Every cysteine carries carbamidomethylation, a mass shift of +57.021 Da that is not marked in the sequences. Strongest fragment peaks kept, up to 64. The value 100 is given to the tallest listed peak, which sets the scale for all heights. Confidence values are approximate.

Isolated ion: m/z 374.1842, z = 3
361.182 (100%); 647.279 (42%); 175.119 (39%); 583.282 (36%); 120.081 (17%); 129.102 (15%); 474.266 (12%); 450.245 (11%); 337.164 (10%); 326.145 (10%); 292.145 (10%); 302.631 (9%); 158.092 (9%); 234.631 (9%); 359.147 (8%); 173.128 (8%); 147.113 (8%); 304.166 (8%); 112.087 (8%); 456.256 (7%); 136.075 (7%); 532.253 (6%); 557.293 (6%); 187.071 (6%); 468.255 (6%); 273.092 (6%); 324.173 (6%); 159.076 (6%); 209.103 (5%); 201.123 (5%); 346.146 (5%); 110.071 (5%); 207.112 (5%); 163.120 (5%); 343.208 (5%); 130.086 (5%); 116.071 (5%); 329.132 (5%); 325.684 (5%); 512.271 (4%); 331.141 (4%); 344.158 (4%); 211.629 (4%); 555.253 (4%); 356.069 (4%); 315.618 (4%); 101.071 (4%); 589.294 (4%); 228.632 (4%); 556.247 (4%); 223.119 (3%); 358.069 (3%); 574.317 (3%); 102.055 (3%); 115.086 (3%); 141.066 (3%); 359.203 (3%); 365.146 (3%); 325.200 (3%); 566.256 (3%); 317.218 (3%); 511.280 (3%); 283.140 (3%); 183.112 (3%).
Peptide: M[Oxidation]RIDDLGER
Reliability: 0.99
Monoisotopic mass: 1119.5343 Da; Precursor mass error: -3.1 ppm; Backbone bonds with an ion: 4 of 8; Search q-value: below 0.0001; Neutral mass: 1119.531 Da; Residues whose order the peaks leave open: M1-D4, G7-E8
Fragment annotation: [(102.06, "imm E"), (112.09, "imm R-NH3"), (158.09, "y1-NH3"), (159.08, "int(GE-CO)"), (175.12, "y1"), (187.07, "int(GE)"), (228.63, "y4-H2O²⁺"), (344.16, "y3-NH3"), (361.18, "y3"), (456.26, "y4-H2O"), (468.26, "b4-CH4SO"), (474.27, "y4"), (532.25, "b4"), (583.28, "b5-CH4SO"), (589.29, "y5"), (647.28, "b5")]

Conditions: Sample origin: Marchantia polymorpha. Enzymatic digestion was performed using trypsin. Fragmentation by HCD; spectra measured on Q Exactive Plus.